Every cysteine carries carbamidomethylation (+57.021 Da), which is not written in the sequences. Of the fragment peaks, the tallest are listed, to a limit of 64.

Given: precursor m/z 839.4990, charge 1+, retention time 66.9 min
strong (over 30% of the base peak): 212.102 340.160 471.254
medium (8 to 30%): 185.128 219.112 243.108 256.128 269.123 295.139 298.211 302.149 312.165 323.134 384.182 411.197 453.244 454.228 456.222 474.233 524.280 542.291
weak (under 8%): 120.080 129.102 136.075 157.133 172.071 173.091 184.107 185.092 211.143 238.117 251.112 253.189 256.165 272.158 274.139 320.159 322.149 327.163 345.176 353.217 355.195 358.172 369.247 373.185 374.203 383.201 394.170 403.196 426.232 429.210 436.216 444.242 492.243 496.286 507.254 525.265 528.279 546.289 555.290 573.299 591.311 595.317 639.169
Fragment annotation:
  374.203 y4
  471.254 y5
  542.291 y6
  185.128 b2
  298.211 b3
  369.247 b4
  454.228 y5-NH3
  525.265 y6-NH3
  157.133 a2
  243.108 int. NGA
  256.165 int. AIA
  269.123 int. PNG
  340.160 int. APNG
  353.217 int. AIAP
Match: IAIAPNGAL [likely, 70%]; alternatively ALLAPGLNA [unlikely, 30%]
More than one peptide fits the precursor and some of the fragments.

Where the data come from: Experimental condition: organism: Homo sapiens infected with Mycobacterium bovis BCG; strain: THP-1; material: macrophage-like cells (PMA-differentiated); treatment: infection with BCG-GFP; extract: HLA class I-bound peptides (W6/32 immunoprecipitation); fraction: pooled odd HPLC fractions. Protease treatment was omitted before the peptides were measured. Acquired on Orbitrap Fusion Lumos.